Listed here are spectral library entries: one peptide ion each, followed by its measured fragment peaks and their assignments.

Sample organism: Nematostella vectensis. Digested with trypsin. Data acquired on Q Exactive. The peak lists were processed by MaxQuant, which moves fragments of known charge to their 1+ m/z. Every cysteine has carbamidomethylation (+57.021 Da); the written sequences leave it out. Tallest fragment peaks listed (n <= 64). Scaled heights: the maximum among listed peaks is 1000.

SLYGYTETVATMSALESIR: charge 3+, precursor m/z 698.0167
147.113: 96
157.097: 98
157.134: 89
159.091: 214
173.129: 1000 "a(2)"
175.119: 198 "y(1)"
183.112: 50 "b(2)-H2O"
185.128: 50
185.166: 181
187.071: 46
187.145: 265
197.128: 82
199.180: 126
201.124: 515 "b(2)"
213.160: 121
215.139: 123
226.119: 95
228.135: 128
229.119: 50
229.155: 696
235.108: 55
242.150: 124
243.132: 54
244.092: 54
245.076: 89
251.100: 156
261.158: 92
270.145: 307
288.158: 246
288.203: 97 "y(2)"
341.219: 55
355.232: 50
357.213: 108
375.234: 111 "y(3)"
382.135: 53
473.283: 143
504.276: 172 "y(4)"
561.340: 562
567.273: 53
588.306: 160
601.269: 197
617.363: 234 "y(5)"
688.393: 167 "y(6)"
705.381: 149
731.445: 156
775.432: 539 "y(7)"
788.405: 108
793.386: 107
825.955: 136
846.469: 160
865.391: 49
906.463: 117 "y(8)"
907.450: 124
920.427: 52
921.439: 168
945.464: 70
959.473: 54
993.541: 549
1007.511: 179 "y(9)"
1054.523: 95
1060.544: 89 "y(10)-H2O"
1078.552: 205 "y(10)"
1180.623: 46
1310.686: 150
Chance of being right: 99%

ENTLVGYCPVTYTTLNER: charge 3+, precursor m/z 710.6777
159.092: 94
169.134: 246 "internal PV-CO"
175.119: 132 "y(1)"
183.149: 216
186.088: 164
197.128: 88 "internal PV"
203.121: 78
211.144: 109
215.139: 68 "internal TL"
226.082: 73 "b(2)-H2O"
237.123: 91 "internal TY-CO"
244.092: 80 "b(2)"
265.118: 62 "internal TY"
271.108: 64
280.166: 80 "internal PVT-H2O"
288.136: 75
298.176: 144 "internal PVT"
309.119: 61
327.130: 271 "b(3)-H2O"
345.140: 143 "b(3)"
357.157: 71 "internal CPV"
381.123: 108 "internal GYC"
412.219: 84
418.203: 103 "y(3)"
422.201: 65
440.214: 236 "b(4)-H2O"
458.222: 82 "b(4)"
531.287: 138 "y(4)"
539.279: 131 "b(5)-H2O"
557.288: 108 "b(5)"
632.339: 377 "y(5)"
648.317: 102
667.344: 73
668.329: 62
733.383: 500 "y(6)"
738.377: 174
760.355: 72 "b(7)-NH3"
777.376: 88 "b(7)"
795.384: 134
878.429: 72 "y(7)-H2O"
896.445: 526 "y(7)"
901.439: 77
908.472: 86
919.388: 132 "b(8)-H2O"
924.477: 400
937.413: 77 "b(8)"
965.465: 64
979.494: 113
997.493: 1000 "y(8)"
1037.562: 80
1096.561: 82 "y(9)"
1116.605: 93
1119.507: 62
1134.615: 745
1175.602: 204 "y(10)-H2O"
1190.552: 192
1193.614: 745 "y(10)"
1293.607: 79
1353.639: 107 "y(11)"
1419.717: 168
1574.762: 141
1635.827: 297
1673.887: 144
1876.929: 161
Chance of being right: 99%

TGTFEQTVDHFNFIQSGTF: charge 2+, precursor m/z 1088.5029
159.077: 161 "b(2)"
159.092: 113
166.086: 158 "y(1)"
175.119: 113
197.129: 52
198.088: 105 "internal QS-H2O"
200.103: 59
201.123: 55 "internal TV"
215.140: 60
216.098: 150 "internal QS"
221.128: 58
226.119: 108
228.134: 55
233.164: 56
242.114: 115 "b(3)-H2O"
242.150: 153 "internal IQ"
246.109: 143 "internal SGT"
249.123: 300 "y(2)-H2O"
260.124: 130 "b(3)"
267.134: 206 "y(2)"
277.118: 216 "internal FE"
282.180: 93
296.107: 135
306.145: 179 "y(3)-H2O"
311.171: 56
325.187: 54
329.146: 62
339.130: 158
356.158: 134
357.139: 192
361.187: 57
374.167: 156 "internal QSGT"
393.177: 388 "y(4)-H2O"
456.282: 113
503.219: 85
504.211: 127
521.236: 363 "y(5)-H2O"
536.238: 61 "b(5)"
539.247: 265 "y(5)"
646.283: 109 "b(6)-H2O"
748.842: 60
749.355: 51
762.836: 190 "b(13)++"
763.348: 173
774.361: 59
787.397: 59
810.377: 51 "b(14)-H2O++"
874.412: 84 "b(15)-H2O++"
974.464: 52
1102.548: 193
1116.511: 183 "b(10)"
1263.574: 196 "b(11)"
1359.593: 164 "b(12)-H2O"
1377.604: 765 "b(12)"
1496.678: 116 "a(13)"
1506.666: 272 "b(13)-H2O"
1506.677: 110
1524.672: 841 "b(13)"
1620.748: 52 "b(14)-NH3"
1637.760: 1000 "b(14)"
1765.816: 176 "b(15)"
1772.888: 114
1773.859: 61
1779.879: 53
Chance of being right: 99%